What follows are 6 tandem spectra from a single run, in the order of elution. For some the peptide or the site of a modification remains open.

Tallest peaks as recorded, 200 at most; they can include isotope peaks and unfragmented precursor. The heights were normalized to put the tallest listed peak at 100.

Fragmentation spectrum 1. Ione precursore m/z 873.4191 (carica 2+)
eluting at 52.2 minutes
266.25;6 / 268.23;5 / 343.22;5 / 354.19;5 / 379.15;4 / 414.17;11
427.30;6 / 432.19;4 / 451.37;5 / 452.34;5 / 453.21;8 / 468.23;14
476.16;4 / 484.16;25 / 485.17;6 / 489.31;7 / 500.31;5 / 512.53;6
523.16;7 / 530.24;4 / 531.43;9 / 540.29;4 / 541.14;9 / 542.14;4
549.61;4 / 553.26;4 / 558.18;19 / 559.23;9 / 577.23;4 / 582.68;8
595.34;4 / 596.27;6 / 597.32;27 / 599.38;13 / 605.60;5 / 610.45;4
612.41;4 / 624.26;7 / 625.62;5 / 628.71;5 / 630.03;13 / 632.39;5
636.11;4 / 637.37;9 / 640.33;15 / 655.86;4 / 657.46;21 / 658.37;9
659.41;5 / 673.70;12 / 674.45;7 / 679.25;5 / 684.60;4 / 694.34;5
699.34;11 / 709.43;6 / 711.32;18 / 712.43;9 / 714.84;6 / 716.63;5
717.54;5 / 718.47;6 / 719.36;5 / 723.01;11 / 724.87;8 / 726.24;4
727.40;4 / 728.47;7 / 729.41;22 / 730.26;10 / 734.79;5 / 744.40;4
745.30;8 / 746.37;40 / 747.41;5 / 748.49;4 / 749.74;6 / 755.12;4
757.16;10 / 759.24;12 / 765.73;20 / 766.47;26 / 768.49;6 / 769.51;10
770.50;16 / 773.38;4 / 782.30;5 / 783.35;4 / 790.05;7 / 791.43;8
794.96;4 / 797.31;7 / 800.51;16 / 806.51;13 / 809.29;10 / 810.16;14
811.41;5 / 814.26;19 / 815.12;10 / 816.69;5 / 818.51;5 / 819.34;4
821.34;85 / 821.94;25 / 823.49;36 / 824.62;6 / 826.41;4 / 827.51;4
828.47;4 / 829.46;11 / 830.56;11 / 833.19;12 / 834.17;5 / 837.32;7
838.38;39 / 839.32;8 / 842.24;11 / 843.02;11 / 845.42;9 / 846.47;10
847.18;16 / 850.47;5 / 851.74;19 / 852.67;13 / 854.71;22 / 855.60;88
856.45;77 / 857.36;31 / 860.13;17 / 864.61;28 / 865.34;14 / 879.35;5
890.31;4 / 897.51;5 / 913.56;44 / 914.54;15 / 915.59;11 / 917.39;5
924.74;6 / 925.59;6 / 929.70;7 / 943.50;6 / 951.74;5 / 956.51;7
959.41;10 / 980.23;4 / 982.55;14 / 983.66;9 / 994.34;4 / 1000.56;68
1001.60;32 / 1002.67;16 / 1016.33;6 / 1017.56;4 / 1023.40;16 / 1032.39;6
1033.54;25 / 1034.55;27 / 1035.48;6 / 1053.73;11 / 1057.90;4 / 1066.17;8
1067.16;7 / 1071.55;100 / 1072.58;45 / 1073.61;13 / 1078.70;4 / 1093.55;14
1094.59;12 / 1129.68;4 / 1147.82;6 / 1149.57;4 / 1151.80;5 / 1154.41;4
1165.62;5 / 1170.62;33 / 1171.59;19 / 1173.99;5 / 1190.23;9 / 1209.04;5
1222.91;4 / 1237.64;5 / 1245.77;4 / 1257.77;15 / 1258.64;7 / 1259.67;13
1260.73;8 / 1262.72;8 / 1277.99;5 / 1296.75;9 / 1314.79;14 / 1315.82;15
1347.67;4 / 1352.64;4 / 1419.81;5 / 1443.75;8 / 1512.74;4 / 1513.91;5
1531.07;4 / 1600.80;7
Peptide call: [+57.0215]-ASSEGSVASGSGLDSLHK - 75%
Peak annotations:
- 599.38: y5
- 712.43: y6 +L
- 769.51: y7 +G
- 913.56: y9 +GS
- 1000.56: y10 +S
- 1071.55: y11 +A
- 1170.62: y12 +V
- 1257.77: y13 +S
- 1314.79: y14 +G
- 1443.75: y15 +E
- 432.19: b4
- 489.31: b5 +G
- 746.37: b8 +SVA
- 890.31: b10 +SG
- 1034.55: b12 +SG
- 1262.72: b14 +LD
- 982.55: y10-H2O
- 1512.74: y16-H2O
- 1600.80: y17-NH3
- 414.17: b4-H2O
- 558.18: b6-H2O
- 959.41: b11-H2O
- 800.51: b17++ or y17-H2O++
- 864.61: p-H2O++
- 747.41: b8 M+1
- 914.54: y9 M+1
- 983.66: y10-H2O M+1
- 1001.60: y10 M+1
- 1035.48: b12 M+1
- 1072.58: y11 M+1
- 1171.59: y12 M+1
- 1258.64: y13 M+1

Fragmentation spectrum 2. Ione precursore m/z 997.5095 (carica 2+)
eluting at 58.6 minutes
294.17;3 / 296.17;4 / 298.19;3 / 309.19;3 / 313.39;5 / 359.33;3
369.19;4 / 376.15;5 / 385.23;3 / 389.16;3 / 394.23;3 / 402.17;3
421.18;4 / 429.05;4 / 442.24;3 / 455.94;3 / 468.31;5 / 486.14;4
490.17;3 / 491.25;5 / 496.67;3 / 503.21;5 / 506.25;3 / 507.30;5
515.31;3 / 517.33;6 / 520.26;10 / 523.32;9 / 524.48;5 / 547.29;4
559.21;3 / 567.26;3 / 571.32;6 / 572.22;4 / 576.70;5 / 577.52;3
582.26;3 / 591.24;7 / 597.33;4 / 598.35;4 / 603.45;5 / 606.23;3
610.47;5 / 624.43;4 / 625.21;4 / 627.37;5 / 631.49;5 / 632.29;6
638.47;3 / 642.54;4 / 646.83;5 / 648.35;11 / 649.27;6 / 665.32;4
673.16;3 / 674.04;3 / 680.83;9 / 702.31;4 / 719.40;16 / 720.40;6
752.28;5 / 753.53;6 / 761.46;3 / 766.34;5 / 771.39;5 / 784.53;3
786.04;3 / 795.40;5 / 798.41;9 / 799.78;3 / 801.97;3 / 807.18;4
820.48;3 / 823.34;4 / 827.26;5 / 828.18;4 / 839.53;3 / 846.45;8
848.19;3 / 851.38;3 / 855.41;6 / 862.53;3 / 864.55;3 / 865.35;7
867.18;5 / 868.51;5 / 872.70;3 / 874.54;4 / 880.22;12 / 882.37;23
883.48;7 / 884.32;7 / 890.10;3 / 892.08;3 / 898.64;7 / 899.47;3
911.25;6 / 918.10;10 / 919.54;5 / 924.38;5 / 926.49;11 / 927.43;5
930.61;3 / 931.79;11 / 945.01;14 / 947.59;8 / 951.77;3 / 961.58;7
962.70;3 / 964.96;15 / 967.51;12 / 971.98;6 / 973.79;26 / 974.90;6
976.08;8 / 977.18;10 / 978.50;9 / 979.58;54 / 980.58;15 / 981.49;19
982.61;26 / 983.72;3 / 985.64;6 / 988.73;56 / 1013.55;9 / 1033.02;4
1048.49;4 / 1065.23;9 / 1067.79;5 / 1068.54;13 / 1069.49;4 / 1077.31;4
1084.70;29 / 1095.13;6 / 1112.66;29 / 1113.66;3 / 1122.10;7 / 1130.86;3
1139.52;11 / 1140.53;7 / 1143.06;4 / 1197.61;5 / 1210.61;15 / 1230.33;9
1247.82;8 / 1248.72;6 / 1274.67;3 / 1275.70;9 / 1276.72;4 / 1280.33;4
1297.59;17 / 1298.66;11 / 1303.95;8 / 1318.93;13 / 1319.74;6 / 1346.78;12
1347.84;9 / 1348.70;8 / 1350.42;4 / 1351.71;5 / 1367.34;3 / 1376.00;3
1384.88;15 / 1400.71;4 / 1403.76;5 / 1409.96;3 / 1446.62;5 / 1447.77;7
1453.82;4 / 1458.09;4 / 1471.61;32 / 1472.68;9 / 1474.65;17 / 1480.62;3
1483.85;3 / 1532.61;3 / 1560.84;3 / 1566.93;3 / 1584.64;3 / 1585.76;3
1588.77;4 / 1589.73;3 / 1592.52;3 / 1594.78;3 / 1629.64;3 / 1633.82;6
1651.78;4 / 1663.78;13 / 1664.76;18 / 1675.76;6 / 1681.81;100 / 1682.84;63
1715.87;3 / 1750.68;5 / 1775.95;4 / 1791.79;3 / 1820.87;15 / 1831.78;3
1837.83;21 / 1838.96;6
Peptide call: [+57.0215]-VRPISSSAASVYAGAGGSGSR - 70%
Peak annotations:
- 520.26: y6
- 591.24: y7 +A
- 648.35: y8 +G
- 719.40: y9 +A
- 882.37: y10 +Y
- 981.49: y11 +V
- 1068.54: y12 +S
- 1139.52: y13 +A
- 1210.61: y14 +A
- 1297.59: y15 +S
- 1471.61: y17 +SS
- 1681.81: y19 +PI
- 1837.83: y20 +R
- 523.32: b4
- 610.47: b5 +S
- 784.53: b7 +SS
- 855.41: b8 +A
- 926.49: b9 +A
- 1013.55: b10 +S
- 1112.66: b11 +V
- 1275.70: b12 +Y
- 1346.78: b13 +A
- 1403.76: b14 +G
- 1474.65: b15 +A
- 1588.77: b17 +GG
- 1675.76: b18 +S
- 389.16: y4-NH3
- 503.21: y6-NH3
- 865.35: y10-NH3
- 1663.78: y19-H2O
- 1664.76: y19-NH3
- 1820.87: y20-NH3
- 296.17: b2-NH3
- 506.25: b4-NH3
- 1715.87: b19-NH3
- 988.73: p-H2O++
- 720.40: y9 M+1
- 883.48: y10 M+1
- 927.43: b9 M+1
- 1069.49: y12 M+1
- 1113.66: b11 M+1
- 1140.53: y13 M+1
- 1276.72: b12 M+1
- 1298.66: y15 M+1
- 1347.84: b13 M+1
- 1472.68: y17 M+1
- 1589.73: b17 M+1
- 1682.84: y19 M+1
- 1838.96: y20 M+1

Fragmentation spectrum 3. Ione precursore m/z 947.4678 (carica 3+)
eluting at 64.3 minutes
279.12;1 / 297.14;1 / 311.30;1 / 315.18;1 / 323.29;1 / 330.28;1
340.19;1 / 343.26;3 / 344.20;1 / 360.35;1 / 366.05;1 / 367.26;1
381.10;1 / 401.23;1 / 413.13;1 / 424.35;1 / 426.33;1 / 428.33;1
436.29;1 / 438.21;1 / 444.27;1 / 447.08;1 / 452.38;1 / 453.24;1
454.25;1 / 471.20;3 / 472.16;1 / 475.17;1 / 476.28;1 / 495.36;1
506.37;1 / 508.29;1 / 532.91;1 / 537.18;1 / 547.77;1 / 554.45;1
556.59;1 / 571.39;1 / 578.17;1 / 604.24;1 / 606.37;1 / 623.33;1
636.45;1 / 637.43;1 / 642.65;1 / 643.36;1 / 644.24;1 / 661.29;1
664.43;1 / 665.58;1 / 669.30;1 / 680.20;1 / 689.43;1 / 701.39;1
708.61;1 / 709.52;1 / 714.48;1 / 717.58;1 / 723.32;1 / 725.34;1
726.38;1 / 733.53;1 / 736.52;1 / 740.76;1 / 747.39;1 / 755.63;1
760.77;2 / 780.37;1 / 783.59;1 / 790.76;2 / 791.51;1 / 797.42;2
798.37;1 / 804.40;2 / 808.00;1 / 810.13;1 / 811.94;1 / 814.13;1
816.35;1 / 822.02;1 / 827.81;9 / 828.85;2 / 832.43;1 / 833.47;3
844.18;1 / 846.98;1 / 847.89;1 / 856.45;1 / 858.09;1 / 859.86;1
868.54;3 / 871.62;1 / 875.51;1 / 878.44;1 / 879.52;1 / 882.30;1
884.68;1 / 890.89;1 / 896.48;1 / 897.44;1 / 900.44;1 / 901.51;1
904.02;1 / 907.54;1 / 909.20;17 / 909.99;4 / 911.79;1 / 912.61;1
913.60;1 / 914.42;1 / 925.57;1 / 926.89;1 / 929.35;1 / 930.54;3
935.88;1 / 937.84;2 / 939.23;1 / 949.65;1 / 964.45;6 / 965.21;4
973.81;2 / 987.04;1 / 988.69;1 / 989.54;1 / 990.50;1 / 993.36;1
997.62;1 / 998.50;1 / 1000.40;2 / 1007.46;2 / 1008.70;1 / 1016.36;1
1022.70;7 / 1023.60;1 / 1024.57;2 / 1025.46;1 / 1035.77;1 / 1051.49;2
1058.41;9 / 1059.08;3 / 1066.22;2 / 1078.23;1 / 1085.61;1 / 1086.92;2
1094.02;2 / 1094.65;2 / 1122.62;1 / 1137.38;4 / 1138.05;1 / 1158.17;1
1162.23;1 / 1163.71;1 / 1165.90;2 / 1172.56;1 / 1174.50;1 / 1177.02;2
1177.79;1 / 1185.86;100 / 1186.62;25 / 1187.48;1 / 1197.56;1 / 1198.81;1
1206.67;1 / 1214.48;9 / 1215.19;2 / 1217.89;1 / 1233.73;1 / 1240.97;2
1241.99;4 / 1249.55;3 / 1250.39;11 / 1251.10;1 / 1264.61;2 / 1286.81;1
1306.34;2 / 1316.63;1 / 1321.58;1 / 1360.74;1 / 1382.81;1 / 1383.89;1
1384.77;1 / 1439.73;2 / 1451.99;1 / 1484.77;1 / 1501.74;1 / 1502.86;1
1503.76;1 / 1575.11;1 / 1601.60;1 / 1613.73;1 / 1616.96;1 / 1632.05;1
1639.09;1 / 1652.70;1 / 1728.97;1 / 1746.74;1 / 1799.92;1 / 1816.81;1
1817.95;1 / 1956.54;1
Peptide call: [+57.0215]-GDIQPSAAVQPLSHPSGSGEPEAQQPAK - 30% or GD[+57.0215]IQPSAAVQPLSHPSGSGEPEAQQPAK - 10%
The doubt is over which residue is modified.
Peak annotations (best match):
- 868.54: y8
- 909.20: y18++
- 1022.70: y20++ +VQ
- 1058.41: y21++ +A
- 1094.02: y22++ +A
- 1137.38: y23++ +S
- 1185.86: y24++ +P
- 790.76: y24+++
- 1249.55: y25++ +Q
- 833.47: y25+++
- 1306.34: y26++ +I
- 343.26: b3 +[+57.0215]-GDI
- 471.20: b4 +Q
- 827.81: y25-H2O+++ or y25-NH3+++
- 472.16: b4 M+1

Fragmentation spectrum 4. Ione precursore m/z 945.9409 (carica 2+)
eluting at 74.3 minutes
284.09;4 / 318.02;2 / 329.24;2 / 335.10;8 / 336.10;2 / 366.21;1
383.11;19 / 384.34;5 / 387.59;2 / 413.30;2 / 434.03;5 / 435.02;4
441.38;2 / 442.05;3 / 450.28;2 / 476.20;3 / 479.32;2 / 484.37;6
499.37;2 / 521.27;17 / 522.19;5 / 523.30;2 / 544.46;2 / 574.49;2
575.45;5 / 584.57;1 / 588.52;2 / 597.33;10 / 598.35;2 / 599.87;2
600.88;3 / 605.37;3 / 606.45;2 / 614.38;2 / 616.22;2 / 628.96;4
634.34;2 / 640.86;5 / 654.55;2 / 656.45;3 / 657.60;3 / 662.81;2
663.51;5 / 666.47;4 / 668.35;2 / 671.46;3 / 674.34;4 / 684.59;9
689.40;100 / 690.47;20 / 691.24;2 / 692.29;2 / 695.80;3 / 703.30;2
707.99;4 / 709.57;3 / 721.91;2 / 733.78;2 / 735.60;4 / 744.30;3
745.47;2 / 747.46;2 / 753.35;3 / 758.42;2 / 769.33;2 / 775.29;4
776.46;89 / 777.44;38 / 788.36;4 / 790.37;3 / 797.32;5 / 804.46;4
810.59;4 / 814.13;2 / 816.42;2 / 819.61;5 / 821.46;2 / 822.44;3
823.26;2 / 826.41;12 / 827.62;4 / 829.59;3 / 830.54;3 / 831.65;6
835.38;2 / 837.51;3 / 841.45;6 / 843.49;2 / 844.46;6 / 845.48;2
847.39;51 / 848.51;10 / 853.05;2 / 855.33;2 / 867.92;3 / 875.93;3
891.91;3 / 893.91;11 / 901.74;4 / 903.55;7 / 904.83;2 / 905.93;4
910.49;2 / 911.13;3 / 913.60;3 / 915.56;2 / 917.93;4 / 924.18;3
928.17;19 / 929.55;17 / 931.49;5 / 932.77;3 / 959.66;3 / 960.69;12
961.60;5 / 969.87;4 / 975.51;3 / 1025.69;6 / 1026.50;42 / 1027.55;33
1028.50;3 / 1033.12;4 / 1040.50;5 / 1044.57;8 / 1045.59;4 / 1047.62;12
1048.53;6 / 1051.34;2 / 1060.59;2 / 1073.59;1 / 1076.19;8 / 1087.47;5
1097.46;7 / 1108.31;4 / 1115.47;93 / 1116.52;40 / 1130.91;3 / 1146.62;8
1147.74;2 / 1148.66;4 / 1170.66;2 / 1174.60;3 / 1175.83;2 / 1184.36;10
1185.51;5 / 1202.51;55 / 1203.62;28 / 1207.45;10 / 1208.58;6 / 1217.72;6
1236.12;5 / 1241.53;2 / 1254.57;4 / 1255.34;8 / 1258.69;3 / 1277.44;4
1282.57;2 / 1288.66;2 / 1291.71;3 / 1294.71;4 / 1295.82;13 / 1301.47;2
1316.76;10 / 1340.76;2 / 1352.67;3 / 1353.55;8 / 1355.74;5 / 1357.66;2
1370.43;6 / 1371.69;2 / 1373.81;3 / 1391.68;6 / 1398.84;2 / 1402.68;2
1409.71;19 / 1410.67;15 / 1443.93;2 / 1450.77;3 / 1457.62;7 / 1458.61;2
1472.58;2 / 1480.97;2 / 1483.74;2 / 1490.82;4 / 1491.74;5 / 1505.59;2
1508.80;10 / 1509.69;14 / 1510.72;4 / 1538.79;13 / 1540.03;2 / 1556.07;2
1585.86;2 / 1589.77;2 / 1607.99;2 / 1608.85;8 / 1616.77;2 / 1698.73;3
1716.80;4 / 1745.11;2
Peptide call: [+57.0215]-PEVVDSC[+57.0215]SLASPASVC[+57.0215]R - 70%
Peak annotations:
- 335.10: y2 +C[+57.0215]R
- 521.27: y4 +SV
- 689.40: y6 +PA
- 776.46: y7 +S
- 847.39: y8 +A
- 960.69: y9 +L
- 1047.62: y10 +S
- 1207.45: y11 +C[+57.0215]
- 1294.71: y12 +S
- 1409.71: y13 +D
- 1508.80: y14 +V
- 284.09: b2 +[+57.0215]-PE
- 383.11: b3 +V
- 597.33: b5 +VD
- 684.59: b6 +S
- 844.46: b7 +C[+57.0215]
- 931.49: b8 +S
- 1044.57: b9 +L
- 1115.47: b10 +A
- 1202.51: b11 +S
- 1457.62: b14 +PAS
- 1716.80: b16 +VC[+57.0215]
- 758.42: y7-H2O
- 1391.68: y13-H2O
- 666.47: b6-H2O
- 826.41: b7-H2O
- 1026.50: b9-H2O
- 1097.46: b10-H2O
- 1184.36: b11-H2O
- 1352.67: b13-H2O
- 1538.79: b15-H2O
- 1698.73: b16-H2O
- 522.19: y4 M+1
- 598.35: b5 M+1
- 690.47: y6 M+1
- 777.44: y7 M+1
- 845.48: b7 M+1
- 848.51: y8 M+1
- 961.60: y9 M+1
- 1027.55: b9-H2O M+1
- 1045.59: b9 M+1
- 1048.53: y10 M+1
- 1116.52: b10 M+1
- 1185.51: b11-H2O M+1
- 1203.62: b11 M+1
- 1208.58: y11 M+1
- 1410.67: y13 M+1
- 1458.61: b14 M+1

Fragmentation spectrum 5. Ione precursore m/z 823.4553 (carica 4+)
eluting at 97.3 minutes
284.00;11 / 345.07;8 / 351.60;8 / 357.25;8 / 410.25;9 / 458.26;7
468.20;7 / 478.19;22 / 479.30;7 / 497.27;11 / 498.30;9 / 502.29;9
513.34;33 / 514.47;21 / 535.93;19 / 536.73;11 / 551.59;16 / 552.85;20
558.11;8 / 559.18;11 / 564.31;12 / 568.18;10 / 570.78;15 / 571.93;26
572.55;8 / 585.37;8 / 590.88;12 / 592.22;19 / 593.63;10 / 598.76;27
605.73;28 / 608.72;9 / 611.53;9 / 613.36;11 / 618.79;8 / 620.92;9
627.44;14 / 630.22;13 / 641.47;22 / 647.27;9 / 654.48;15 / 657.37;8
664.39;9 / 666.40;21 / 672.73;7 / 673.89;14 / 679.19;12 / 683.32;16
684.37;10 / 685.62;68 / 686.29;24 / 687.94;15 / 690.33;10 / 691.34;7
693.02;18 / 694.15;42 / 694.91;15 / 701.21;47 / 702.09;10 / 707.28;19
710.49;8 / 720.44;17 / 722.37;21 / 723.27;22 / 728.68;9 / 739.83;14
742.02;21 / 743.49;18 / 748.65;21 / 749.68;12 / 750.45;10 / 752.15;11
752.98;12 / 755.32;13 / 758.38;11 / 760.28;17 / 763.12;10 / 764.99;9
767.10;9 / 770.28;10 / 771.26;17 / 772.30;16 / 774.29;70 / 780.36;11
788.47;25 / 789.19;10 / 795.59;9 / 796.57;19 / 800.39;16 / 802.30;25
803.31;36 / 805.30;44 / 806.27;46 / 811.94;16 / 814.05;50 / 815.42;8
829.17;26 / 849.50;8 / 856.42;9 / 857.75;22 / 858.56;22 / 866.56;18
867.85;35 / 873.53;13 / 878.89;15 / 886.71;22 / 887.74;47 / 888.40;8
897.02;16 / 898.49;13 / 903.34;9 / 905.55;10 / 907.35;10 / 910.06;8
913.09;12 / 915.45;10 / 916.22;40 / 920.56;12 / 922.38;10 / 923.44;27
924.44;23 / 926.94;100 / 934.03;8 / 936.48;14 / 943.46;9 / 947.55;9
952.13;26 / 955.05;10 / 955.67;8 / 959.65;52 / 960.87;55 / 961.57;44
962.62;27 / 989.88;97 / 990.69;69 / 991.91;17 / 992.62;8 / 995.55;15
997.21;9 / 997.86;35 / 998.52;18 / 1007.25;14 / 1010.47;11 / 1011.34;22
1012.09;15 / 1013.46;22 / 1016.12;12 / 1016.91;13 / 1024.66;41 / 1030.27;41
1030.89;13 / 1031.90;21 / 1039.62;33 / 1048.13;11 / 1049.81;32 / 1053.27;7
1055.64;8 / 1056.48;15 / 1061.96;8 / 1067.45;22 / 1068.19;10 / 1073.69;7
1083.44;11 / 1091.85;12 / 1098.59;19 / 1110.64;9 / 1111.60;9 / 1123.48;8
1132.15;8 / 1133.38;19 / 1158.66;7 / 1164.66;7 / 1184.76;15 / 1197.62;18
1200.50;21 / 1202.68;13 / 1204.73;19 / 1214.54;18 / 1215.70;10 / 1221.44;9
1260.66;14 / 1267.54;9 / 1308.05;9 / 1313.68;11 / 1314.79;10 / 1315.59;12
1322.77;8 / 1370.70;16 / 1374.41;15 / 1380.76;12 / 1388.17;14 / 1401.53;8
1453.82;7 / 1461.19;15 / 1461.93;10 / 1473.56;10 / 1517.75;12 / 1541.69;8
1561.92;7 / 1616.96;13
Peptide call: TTVLVK[+57.0215]NEESLVFVQTDKPIYKPEQTVK - 20% or TTVLVKNEESLVFVQTDKPIYK[+57.0215]PEQTVK - 20% or TTVLVKNE[+57.0215]ESLVFVQTDKPIYKPEQTVK - 10% or TTVLVKNEESLVFVQTDK[+57.0215]PIYKPEQTVK - 5%
The doubt is over which residue is modified.
Peak annotations (best match):
- 701.21: y6
- 992.62: y8 +YK
- 1202.68: y10 +PI
- 887.74: y15++
- 960.87: y16++ +F
- 1110.64: y19++ +SLV
- 926.94: y23+++
- 959.65: y24+++ +V
- 1030.27: y26+++ +VL
- 1158.66: b10
- 1370.70: b12 +LV
- 1517.75: b13 +F
- 1616.96: b14 +V
- 458.26: y4-NH3
- 702.09: y6 M+1

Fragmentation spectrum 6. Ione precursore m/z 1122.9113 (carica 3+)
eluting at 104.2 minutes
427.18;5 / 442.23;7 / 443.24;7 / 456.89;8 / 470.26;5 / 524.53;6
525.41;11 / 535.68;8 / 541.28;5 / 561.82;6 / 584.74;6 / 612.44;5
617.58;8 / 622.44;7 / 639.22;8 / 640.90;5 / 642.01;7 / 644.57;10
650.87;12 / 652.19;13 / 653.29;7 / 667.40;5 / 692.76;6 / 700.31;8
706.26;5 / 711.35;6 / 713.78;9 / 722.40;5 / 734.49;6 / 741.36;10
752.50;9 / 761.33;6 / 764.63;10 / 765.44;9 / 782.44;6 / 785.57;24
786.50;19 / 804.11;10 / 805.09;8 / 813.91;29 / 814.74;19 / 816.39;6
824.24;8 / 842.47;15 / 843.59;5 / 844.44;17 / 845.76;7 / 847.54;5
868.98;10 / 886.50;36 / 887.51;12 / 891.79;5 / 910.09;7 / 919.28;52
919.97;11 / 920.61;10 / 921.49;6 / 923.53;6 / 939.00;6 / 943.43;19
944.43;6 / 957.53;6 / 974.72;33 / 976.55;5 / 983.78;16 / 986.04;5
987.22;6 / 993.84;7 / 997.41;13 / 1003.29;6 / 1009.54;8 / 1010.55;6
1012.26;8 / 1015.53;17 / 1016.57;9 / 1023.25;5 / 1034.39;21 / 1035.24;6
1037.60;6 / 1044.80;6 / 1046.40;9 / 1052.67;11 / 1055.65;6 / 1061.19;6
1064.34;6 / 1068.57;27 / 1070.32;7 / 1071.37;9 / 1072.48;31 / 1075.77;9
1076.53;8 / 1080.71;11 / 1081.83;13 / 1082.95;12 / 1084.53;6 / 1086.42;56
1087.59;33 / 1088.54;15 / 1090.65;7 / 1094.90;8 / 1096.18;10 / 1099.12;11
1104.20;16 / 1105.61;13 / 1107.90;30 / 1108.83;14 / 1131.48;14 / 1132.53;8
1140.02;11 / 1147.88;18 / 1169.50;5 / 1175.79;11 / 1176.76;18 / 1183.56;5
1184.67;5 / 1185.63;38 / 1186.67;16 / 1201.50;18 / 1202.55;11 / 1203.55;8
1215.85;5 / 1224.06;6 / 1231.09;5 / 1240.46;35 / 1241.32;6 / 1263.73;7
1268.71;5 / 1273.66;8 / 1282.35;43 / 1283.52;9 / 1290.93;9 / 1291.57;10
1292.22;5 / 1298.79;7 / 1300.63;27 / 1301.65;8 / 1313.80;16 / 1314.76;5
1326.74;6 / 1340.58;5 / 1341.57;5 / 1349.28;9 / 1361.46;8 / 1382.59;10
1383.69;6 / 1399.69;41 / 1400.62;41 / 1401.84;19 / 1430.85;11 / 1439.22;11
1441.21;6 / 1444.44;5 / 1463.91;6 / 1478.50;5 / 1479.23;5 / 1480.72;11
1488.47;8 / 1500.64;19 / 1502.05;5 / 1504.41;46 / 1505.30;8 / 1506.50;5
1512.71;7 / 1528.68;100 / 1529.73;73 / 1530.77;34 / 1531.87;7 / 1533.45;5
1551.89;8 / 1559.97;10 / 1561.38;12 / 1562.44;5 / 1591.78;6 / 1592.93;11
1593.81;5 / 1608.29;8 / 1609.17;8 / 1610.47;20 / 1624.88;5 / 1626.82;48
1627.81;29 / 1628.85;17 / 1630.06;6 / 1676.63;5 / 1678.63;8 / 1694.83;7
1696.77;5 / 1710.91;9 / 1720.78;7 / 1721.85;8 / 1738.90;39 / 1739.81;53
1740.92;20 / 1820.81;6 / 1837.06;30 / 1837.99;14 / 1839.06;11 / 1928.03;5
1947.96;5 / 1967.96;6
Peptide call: TEEQRAEVEEVVEPLPSEKVAETPAEELVK at M+2 - 99%
Molecular formula: C145H238N36O55 | Calculated monoisotopic mass: 3363.6933 Da
Peak annotations:
- 785.57: y7
- 886.50: y8 +T
- 1015.53: y9 +E
- 1086.42: y10 +A
- 1185.63: y11 +V
- 1313.80: y12 +K
- 1626.82: y15 +PSE
- 1739.81: y16 +L
- 1837.06: y17 +P
- 919.28: y17++
- 983.78: y18++ +E
- 844.44: b7
- 943.43: b8 +V
- 1072.48: b9 +E
- 1201.50: b10 +E
- 1300.63: b11 +V
- 650.87: b11++
- 1399.69: b12 +V
- 1528.68: b13 +E
- 1738.90: b15 +PL
- 1090.65: b19++
- 1140.02: b20++ +V
- 1175.79: b21++ +A
- 1240.46: b22++ +E
- 1290.93: b23++ +T
- 1068.57: y10-H2O
- 1183.56: b10-H2O
- 1382.59: b12-NH3
- 1439.22: b26++ or y26++
- 887.51: y8 M+1
- 944.43: b8 M+1
- 1016.57: y9 M+1
- 1087.59: y10 M+1
- 1186.67: y11 M+1
- 1202.55: b10 M+1
- 1301.65: b11 M+1
- 1314.76: y12 M+1
- 1383.69: b12-NH3 M+1
- 1400.62: b12 M+1
- 1627.81: y15 M+1
- 1740.92: y16 M+1
- 1837.99: y17 M+1

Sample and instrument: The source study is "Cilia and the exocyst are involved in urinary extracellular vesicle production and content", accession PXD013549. Sample source (organism): Canis lupus familiaris. Sample details: strain: MDCK; material: extracellular vesicles from conditioned medium; medium: MEM with 5% exosome-depleted FBS; extract: ultracentrifugation pellet, tryptic digest. Peptides were produced with trypsin as the protease. MS/MS acquired on LTQ Orbitrap Elite. Fragment masses are of low resolution, good to about 0.5 m/z.